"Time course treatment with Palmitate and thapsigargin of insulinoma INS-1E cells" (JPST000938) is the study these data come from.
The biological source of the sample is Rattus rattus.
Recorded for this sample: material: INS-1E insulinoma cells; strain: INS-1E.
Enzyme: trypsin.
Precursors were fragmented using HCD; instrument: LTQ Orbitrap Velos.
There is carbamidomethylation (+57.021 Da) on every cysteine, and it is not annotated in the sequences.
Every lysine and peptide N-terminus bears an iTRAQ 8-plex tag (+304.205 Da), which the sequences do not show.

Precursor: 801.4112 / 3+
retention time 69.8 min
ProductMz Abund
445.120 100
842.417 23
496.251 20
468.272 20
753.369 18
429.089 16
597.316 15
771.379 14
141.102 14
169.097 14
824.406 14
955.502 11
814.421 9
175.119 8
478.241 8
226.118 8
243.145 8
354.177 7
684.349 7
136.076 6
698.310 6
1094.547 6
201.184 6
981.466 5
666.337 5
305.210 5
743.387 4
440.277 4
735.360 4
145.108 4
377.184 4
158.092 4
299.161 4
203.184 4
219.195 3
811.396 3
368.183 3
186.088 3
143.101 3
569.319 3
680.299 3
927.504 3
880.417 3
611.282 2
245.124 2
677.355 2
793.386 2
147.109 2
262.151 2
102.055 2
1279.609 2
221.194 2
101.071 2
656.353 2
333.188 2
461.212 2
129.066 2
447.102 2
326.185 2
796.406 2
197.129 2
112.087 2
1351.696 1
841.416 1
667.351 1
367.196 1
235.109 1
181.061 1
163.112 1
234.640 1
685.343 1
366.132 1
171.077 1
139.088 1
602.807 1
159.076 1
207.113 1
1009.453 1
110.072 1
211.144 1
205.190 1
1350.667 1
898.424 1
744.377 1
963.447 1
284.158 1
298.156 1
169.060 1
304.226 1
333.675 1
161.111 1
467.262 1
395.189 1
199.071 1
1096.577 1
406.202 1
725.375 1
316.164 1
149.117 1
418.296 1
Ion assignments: 175.12 y_1, 262.15 y_2, 333.19 y_3, 496.25 y_4, 611.28 y_5, 698.31 y_6, 811.40 y_7, 406.20 y_7++, 898.42 y_8, 981.47 y_9, 1094.55 y_10, 1279.61 y_12, 1350.67 y_13, 468.27 b_1, 597.32 b_2, 684.35 b_3, 771.38 b_4, 842.42 b_5, 955.50 b_6, 158.09 y_1-NH3, 245.12 y_2-NH3, 316.16 y_3-NH3, 478.24 y_4-H2O, 680.30 y_6-H2O, 793.39 y_7-H2O, 880.42 y_8-H2O, 963.45 y_9-H2O, 602.81 y_11-H2O++, 666.34 b_3-H2O, 753.37 b_4-H2O, 824.41 b_5-H2O, 440.28 a_1, 569.32 a_2, 656.35 a_3, 743.39 a_4, 814.42 a_5, 927.50 a_6, 129.07 int AG, 141.10 int PA-CO, 159.08 int SA, 169.10 int PA, 171.08 int T[-18.0106]S, 186.09 int GQ, 197.13 int LT[-18.0106], 207.11 int YA-CO, 211.14 int LP, 226.12 int PAG, 235.11 int YA, 284.16 int LT[-18.0106]S, 354.18 int PAGQ, 366.13 int SDY, 467.26 int PAGQL, 101.07 imm(Q), 102.06 imm(E), 112.09 imm(R-NH3), 136.08 imm(Y), 305.21 tag ion, 667.35 b_3-H2O isotope, 685.34 b_3 isotope
Assignment: YESSALPAGQLT[-18.0106]SLSDYASR
How sure: medium, 75%
Not ruled out: YESSALPAGQLTS[-18.0106]LSDYASR [very low, 15%]
These differ only in where the modification sits.